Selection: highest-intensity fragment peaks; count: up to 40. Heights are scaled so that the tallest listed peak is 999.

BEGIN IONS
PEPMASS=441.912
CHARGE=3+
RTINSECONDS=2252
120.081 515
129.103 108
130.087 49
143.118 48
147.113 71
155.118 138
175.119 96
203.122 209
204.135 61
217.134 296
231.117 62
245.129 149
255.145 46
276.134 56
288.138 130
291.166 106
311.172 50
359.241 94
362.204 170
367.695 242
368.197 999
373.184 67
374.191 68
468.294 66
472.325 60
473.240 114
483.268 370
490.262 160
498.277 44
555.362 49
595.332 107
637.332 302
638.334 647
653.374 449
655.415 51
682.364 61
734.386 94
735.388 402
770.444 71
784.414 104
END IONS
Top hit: QLMVGLSPSHVR [90%]
Modifications: none
Chemical formula: C57H98N18O16S
Calculated mass: 1322.7129 Da
Bond coverage: 4 of 11
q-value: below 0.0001
Measured neutral mass: 1322.714 Da
Residues the ladder does not order: Q1-L6, S9-V11
Peaks accounted for: [(175.119, "y1"), (498.277, "y4"), (595.332, "y5"), (682.364, "y6")]
Further peaks fit a co-eluting peptide: FPFQASGK/2 at m/z 441.23, with y1 147.113, y2 204.135, b2 245.129, y3 291.166, y4 362.204, y5 490.262, y6 637.332, y7 734.386

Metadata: The sample under study is from Moorella thermoacetica ATCC 39073. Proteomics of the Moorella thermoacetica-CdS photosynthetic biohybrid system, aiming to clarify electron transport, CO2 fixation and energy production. Sample details: strain: ATCC 39073. Digestion enzyme: trypsin. These are HCD spectra acquired on Orbitrap Fusion Lumos.